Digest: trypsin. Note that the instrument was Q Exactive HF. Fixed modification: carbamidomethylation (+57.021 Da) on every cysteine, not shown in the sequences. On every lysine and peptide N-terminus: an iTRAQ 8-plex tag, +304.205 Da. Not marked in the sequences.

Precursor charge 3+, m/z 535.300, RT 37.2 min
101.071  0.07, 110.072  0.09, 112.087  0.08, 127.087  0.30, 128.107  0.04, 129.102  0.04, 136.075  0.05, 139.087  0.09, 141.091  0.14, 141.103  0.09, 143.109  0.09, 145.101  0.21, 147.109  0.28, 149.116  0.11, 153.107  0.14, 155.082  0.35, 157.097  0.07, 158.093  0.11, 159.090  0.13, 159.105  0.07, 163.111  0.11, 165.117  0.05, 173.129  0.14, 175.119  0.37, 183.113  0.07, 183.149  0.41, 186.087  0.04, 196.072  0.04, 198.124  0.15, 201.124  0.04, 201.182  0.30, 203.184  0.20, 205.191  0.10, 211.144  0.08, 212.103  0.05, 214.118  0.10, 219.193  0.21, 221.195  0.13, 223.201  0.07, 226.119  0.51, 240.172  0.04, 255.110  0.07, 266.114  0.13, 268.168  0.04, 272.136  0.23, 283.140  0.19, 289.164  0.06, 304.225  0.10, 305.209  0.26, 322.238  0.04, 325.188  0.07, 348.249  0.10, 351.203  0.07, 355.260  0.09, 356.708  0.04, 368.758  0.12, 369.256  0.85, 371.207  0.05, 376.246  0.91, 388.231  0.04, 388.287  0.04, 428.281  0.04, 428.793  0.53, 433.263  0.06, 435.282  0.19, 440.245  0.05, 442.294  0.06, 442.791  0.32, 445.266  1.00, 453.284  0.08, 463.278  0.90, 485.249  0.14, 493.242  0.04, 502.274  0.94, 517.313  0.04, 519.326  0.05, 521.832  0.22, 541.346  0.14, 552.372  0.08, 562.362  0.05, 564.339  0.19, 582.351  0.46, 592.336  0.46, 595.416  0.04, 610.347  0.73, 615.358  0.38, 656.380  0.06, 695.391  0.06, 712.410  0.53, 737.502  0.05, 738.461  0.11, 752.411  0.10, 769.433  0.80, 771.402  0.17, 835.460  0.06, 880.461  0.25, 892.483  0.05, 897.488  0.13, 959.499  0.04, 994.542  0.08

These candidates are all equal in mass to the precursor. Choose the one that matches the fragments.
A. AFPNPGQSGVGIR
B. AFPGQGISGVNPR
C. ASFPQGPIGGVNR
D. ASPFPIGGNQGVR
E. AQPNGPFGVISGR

(C)
Counting the matched b and y ions gives 2 for A, 2 for B, 15 for C, 4 for D and 3 for E.

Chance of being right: 0.99
Assigned peaks: 445.266: b2-H2O | 502.274: y5 | 376.246: b1 | 463.278: b2 | 769.433: y8 | 610.347: b3 | 712.410: y7 | 226.119: int PQ | 592.336: b3-H2O | 582.351: a3 | 183.149: int PI-CO | 615.358: y6 | 175.119: y1 | 155.082: int GP | 127.087: int GP-CO | 880.461: y9-NH3 | 272.136: y2-NH3 | 283.140: int PQG | 435.282: a2 | 198.124: int PQ-CO | 485.249: y5-NH3 | 897.488: y9 | 158.093: y1-NH3 | 752.411: y8-NH3 | 214.118: int VN | 994.542: y10 | 112.087: Imm-R-NH3 | 211.144: int PI | 157.097: int GV | 101.071: Imm-Q | 325.188: int GPIG | 695.391: y7-NH3 | 289.164: y2 | 835.460: b5 | 892.483: b6 | 371.207: y3-NH3 | 268.168: int GPI | 129.102: int GV-CO | 356.708: y7++ | 186.087: int QG | 388.231: y3